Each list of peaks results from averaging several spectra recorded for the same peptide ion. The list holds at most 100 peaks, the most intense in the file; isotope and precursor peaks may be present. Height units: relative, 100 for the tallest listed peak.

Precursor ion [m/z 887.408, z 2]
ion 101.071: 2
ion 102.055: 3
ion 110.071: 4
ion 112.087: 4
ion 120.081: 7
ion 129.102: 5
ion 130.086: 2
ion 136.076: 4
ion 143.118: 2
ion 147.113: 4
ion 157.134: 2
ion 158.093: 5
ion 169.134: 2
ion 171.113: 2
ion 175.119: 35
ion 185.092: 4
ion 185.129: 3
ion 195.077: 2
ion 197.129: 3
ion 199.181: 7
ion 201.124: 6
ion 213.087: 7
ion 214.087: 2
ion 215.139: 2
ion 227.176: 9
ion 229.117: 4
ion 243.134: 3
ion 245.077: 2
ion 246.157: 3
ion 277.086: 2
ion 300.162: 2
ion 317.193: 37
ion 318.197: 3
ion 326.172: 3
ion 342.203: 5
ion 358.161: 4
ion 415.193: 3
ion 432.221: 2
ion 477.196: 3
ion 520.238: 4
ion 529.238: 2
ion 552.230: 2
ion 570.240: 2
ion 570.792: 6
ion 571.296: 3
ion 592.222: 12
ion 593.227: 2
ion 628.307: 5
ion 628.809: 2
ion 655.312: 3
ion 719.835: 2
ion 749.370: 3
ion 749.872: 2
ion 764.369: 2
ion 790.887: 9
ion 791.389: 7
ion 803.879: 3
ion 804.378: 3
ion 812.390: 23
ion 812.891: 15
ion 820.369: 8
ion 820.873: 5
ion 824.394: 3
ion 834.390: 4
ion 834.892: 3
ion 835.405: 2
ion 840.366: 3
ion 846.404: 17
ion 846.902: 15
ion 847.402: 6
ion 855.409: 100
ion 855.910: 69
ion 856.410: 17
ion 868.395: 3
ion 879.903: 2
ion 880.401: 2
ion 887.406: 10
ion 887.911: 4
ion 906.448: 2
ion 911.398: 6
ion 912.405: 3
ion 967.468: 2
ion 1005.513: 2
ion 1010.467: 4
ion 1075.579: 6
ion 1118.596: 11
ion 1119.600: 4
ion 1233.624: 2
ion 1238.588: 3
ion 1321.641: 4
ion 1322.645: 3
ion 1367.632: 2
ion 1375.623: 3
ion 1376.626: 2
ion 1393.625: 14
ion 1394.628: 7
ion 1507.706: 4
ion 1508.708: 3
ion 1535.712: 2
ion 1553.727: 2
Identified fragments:
ion	m/z
parent-CH4SO 2+	855.409
parent-CH4SO 2+ isotope	855.910
y3	317.193
y1	175.119
parent-CH4SO 2+ 2nd isotope	856.410
b13-CH4SO	1393.625
b5-CH4SO	592.222
y11	1118.596
parent 2+	887.406
immonium F	120.081
b13-CH4SO isotope	1394.628
b2-CH4SO	213.087
y1-NH3	158.093
y11 isotope	1119.600
parent 2+ isotope	887.911
immonium R-NH3	112.087
y14 2+	749.370
y3 isotope	318.197
y2	246.157
b3-CH4SO	326.172
b4-CH4SO	477.196
a1	102.055
y4-NH3	415.193
b7-CH4SO	804.378
b15-CH4SO	1535.712
y13-NH3	1367.632
b5-CH4SO isotope	593.227
y5-NH3	529.238
y14 2+ isotope	749.872
y8	835.405
b2	277.086
y4	432.221
y12	1233.624
y9	906.448
y10	1005.513
b2-CH4SO isotope	214.087
y7	764.369
Best candidate: EM(ox)LEDLVAAAFNDAAR plus a sodium ion in place of a proton (+21.982 Da), site not determined 99%
Source protein: Nucleoid-associated protein YbaB (ybaB, P0A8B5) | Protein's organism: Escherichia coli

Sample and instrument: Sample origin: Escherichia coli. Fragmentation method: HCD.